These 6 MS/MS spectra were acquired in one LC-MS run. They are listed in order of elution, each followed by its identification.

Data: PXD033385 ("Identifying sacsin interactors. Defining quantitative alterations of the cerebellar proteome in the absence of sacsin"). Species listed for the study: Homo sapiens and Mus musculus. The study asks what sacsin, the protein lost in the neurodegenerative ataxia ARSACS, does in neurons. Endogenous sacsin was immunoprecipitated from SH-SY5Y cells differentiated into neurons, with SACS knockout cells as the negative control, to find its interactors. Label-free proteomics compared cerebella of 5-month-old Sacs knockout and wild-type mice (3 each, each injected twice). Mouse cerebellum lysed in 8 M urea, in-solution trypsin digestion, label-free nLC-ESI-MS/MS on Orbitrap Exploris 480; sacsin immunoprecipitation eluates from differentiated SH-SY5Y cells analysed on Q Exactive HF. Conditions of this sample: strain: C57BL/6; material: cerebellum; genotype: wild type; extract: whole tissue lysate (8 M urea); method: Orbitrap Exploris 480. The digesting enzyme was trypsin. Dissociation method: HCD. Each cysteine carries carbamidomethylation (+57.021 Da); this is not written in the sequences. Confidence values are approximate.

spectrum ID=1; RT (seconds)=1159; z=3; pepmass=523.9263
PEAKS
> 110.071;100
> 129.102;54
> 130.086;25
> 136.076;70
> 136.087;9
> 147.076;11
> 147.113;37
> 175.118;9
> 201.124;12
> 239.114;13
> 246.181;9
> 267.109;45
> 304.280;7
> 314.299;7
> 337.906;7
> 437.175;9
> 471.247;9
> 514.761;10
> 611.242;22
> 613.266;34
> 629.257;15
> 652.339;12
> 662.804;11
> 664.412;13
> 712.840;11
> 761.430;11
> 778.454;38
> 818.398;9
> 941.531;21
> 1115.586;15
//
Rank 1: HESTSSYNYRVVK (near certain, 99%)
Mods: none | Calculated mass: 1568.7583 Da | Cleavages seen: 8 of 12 | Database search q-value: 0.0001 | Neutral mass: 1568.757 Da
Identified fragments:
mz,ion
147.113,y1
246.181,y2
664.412,y5
778.454,y6
941.531,y7
1115.586,y9
652.339,y11++
267.109,b2
629.257,b6
613.266,b10++
662.804,b11++
129.102,y1-H2O
130.086,y1-NH3
761.430,y6-NH3
437.175,b4-H2O
611.242,b6-H2O
239.114,a2
110.071,immonium H
136.076,immonium Y

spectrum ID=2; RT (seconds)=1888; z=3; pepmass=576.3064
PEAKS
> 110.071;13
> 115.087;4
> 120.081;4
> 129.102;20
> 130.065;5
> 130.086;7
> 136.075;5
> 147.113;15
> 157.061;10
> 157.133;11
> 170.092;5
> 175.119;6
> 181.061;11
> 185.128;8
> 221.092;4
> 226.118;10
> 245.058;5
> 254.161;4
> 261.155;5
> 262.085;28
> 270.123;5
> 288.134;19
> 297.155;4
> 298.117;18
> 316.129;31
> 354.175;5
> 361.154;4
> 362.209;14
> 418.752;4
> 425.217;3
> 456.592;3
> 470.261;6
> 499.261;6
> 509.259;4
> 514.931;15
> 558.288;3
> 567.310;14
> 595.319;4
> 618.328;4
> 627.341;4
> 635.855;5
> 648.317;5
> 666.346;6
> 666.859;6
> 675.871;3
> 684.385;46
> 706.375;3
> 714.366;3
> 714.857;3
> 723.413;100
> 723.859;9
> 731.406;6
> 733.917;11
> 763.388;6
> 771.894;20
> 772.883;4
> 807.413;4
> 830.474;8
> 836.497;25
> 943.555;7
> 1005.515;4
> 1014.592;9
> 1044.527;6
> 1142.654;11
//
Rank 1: IAPNGRPFFIDHNTK (very likely, 90%)
Mods: none | Calculated mass: 1725.8951 Da | Cleavages seen: 5 of 14 | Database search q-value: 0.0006 | Neutral mass: 1725.897 Da
Identified fragments:
mz,ion
147.113,y1
499.261,y4
666.346,y11++
771.894,y13++
514.931,y13+++
807.413,y14++
185.128,b2
129.102,y1-H2O
130.086,y1-NH3
714.366,y12-H2O++
714.857,y12-NH3++
157.133,a2
110.071,immonium H
120.081,immonium F
Apparently also in the isolation window: EWIPRPPEK (2+, m/z 576.31): b2 316.129, y4 470.261, y6 723.413, y7 836.497, b8 1005.515

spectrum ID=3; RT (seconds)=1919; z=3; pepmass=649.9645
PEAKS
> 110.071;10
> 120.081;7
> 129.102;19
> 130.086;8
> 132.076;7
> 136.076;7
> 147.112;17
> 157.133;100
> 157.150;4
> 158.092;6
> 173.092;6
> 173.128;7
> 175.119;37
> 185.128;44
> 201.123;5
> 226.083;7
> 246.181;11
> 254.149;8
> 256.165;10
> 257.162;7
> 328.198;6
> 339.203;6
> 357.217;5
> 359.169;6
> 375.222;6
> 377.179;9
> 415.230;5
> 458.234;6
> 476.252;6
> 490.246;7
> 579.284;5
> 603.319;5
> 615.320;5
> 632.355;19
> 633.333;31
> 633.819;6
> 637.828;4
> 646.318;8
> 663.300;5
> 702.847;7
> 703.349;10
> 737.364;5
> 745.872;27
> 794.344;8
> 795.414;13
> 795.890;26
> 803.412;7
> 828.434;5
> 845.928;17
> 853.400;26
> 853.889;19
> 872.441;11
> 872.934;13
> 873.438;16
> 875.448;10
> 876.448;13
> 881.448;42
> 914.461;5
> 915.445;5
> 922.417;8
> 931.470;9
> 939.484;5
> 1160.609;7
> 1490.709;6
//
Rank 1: NQDGEINRNIMEETER (very likely, 90%)
Mods: none | Calculated mass: 1946.8752 Da | Cleavages seen: 7 of 15 | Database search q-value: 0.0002 | Neutral mass: 1946.872 Da
Identified fragments:
mz,ion
175.119,y1
663.300,y5
794.344,y6
646.318,y10++
702.847,y11++
795.890,y13++
853.400,y14++
158.092,y1-NH3
226.083,b2-NH3
703.349,y11++ iso1

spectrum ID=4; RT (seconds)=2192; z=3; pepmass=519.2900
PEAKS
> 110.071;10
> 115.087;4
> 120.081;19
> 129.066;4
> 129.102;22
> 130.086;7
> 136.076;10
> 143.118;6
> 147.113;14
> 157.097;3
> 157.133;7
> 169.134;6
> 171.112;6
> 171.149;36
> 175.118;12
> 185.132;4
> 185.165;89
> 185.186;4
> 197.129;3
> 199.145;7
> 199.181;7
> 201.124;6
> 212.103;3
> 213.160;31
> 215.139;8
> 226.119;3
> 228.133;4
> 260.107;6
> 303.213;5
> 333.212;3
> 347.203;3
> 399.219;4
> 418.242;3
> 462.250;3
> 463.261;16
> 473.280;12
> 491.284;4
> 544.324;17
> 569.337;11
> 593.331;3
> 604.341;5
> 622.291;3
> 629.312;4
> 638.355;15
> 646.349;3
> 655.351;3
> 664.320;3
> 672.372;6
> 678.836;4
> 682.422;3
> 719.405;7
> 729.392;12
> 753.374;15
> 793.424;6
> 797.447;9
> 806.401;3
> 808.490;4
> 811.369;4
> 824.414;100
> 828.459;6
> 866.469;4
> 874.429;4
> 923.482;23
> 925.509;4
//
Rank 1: ERLAVLDSQAGQIR (very likely, 90%)
Mods: none | Calculated mass: 1554.8478 Da | Cleavages seen: 7 of 13 | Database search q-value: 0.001 | Neutral mass: 1554.848 Da
Identified fragments:
mz,ion
175.118,y1
473.280,y4
544.324,y5
672.372,y6
874.429,y8
569.337,b5
682.422,b6
797.447,b7
399.219,b7++
655.351,y6-NH3
866.469,b8-H2O
Apparently also in the isolation window: IVADFSASVK (2+, m/z 518.79): y1 147.113, b2 213.160, y3 333.212, y7 753.374, y8 824.414, y9 923.482

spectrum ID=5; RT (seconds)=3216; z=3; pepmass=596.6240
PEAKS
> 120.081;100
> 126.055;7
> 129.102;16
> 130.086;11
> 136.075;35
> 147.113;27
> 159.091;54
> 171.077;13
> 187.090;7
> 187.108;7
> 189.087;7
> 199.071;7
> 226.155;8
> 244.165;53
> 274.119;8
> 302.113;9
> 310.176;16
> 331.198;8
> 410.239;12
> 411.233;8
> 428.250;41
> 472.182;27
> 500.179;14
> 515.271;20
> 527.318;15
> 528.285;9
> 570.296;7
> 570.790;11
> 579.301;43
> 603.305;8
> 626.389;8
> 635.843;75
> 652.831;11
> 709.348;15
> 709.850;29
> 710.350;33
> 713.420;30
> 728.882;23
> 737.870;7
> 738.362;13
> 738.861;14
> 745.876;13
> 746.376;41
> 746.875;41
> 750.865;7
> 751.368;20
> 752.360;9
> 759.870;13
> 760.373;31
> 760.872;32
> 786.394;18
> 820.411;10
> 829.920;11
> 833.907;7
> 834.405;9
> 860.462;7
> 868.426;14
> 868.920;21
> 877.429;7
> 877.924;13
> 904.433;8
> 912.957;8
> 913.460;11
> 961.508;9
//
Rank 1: ESDWLQYRDLATYK (near certain, 99%)
Mods: none | Calculated mass: 1786.8526 Da | Cleavages seen: 7 of 13 | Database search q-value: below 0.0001 | Neutral mass: 1786.850 Da
Identified fragments:
mz,ion
147.113,y1
310.176,y2
515.271,y8++
579.301,y9++
635.843,y10++
728.882,y11++
786.394,y12++
129.102,y1-H2O
130.086,y1-NH3
570.296,y9-H2O++
570.790,y9-NH3++
199.071,b2-H2O
500.179,b4-H2O
189.087,a2
136.075,immonium Y
159.091,immonium W

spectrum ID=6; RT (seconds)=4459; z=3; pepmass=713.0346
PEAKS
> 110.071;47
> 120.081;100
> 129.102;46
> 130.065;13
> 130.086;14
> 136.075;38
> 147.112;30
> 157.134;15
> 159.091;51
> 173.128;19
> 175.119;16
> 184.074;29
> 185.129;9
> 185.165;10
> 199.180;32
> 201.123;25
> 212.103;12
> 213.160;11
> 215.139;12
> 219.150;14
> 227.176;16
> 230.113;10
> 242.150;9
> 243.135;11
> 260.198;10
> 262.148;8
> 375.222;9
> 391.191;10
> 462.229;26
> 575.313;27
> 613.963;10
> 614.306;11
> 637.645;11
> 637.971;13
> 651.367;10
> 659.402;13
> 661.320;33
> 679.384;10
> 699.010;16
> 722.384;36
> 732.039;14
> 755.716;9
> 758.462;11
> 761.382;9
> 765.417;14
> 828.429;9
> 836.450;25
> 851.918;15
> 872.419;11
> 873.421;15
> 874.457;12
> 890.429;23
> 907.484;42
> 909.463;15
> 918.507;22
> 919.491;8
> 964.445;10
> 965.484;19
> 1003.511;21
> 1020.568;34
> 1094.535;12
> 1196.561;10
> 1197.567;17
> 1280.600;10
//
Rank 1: FVSPLTLVADEGWFIAESR (near certain, 99%)
Mods: none | Calculated mass: 2136.0892 Da | Cleavages seen: 9 of 18 | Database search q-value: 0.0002 | Neutral mass: 2136.082 Da
Identified fragments:
mz,ion
175.119,y1
262.148,y2
391.191,y3
462.229,y4
575.313,y5
722.384,y6
965.484,y8
1094.535,y9
1280.600,y11
219.150,a2
120.081,immonium F
159.091,immonium W
Apparently also in the isolation window: VDQGTLFELILAANYLDIK (3+, m/z 712.72): y1 147.112, y2 260.198, y3 375.222, y5 651.367, b7 761.382, y6 765.417, y7 836.450, b8 890.429, y8 907.484, b9 1003.511, y9 1020.568